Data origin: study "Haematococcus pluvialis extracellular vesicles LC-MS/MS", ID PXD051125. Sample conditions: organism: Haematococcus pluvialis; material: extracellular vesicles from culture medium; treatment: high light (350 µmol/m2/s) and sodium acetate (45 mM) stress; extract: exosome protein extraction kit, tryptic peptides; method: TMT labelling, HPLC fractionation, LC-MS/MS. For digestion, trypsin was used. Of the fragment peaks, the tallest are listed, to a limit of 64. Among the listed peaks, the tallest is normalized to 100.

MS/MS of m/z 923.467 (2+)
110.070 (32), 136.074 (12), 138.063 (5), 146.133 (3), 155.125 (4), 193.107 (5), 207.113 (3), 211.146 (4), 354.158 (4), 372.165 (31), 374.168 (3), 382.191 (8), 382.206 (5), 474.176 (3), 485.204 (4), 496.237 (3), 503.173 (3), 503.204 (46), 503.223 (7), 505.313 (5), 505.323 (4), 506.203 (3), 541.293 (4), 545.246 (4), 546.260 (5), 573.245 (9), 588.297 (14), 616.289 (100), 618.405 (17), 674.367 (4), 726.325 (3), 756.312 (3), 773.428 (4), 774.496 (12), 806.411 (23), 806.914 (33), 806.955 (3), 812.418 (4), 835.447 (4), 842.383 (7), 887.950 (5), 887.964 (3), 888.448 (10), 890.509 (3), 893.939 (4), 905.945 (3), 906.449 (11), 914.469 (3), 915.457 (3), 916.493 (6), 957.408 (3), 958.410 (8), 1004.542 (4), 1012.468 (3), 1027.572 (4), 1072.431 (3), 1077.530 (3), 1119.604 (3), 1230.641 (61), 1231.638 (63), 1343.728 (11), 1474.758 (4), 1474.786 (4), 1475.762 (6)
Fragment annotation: 505.323 -> y2, 618.405 -> y3, 774.496 -> y5, 1004.542 -> y7, 1230.641 -> y9, 1343.728 -> y10, 1474.758 -> y11, 806.411 -> y12++, 887.950 -> y13++, 372.165 -> b3, 503.204 -> b4, 616.289 -> b5, 842.383 -> b7, 957.408 -> b8, 1072.431 -> b9, 354.158 -> b3-H2O, 207.113 -> a2, 588.297 -> a5, 914.469 -> prec-H2O++, 382.191 -> int(HML), 110.070 -> immonium H, 136.074 -> immonium Y, 806.914 -> y12++ isotope, 888.448 -> y13++ isotope, 1231.638 -> y9 isotope, 1475.762 -> y11 isotope
Candidates: {"AYHMLPEDDGVLEK[TMT6plex]": "99%"}
PTMs: a TMT 6/10/11-plex tag on K14
Molecular formula: C79[13C]4H129N18[15N]O26S
Backbone bonds with an ion: 10 of 13
Observed mass: 1844.919 Da
Residues whose order the peaks leave open: P6-E7, G10-V11, E13-K14